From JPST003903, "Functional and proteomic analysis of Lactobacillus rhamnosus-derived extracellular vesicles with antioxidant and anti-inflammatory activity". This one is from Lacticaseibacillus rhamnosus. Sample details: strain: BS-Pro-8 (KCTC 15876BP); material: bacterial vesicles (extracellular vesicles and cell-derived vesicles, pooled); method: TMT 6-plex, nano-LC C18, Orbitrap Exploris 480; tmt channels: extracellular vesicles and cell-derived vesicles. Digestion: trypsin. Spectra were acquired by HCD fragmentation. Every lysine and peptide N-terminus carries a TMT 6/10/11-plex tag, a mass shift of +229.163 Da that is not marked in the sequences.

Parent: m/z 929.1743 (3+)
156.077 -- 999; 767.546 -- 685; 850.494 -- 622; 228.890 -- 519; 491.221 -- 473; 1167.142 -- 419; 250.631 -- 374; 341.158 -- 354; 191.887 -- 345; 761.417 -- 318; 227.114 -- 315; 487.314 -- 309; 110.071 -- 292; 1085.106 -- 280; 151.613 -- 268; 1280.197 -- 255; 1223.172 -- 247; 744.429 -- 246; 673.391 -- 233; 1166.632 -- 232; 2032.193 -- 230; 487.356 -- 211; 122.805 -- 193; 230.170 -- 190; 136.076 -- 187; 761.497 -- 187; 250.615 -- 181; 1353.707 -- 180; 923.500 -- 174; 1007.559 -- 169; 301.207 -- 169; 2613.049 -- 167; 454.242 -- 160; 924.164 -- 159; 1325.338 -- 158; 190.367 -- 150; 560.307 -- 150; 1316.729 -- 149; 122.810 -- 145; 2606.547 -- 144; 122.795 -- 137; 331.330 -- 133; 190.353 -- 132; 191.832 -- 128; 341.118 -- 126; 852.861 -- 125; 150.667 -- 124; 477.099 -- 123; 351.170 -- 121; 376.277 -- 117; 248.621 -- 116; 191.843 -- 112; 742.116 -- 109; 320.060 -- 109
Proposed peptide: AMQLAVEEAGIKPSEVGYINAH - probable, 90%
Calculated mass: 2784.4886 Da | Bond coverage: 10 of 21 | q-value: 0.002 | Observed mass: 2784.501 Da | Order not fixed by the main ion series: M2-Q3, V6-K12, P13-G17
Fragment assignments:
- 156.077: y1
- 850.494: b12 2+
- 1167.142: b18 2+ iso1
- 341.158: y3
- 227.114: y2
- 110.071: imm H
- 1085.106: b17 2+
- 1280.197: b20 2+
- 1223.172: b19 2+
- 744.429: b5
- 673.391: b4
- 1166.632: b18 2+
- 230.170: whole tag
- 136.076: imm Y
- 923.500: p-NH3 3+
- 301.207: b1
- 454.242: y4
- 560.307: b3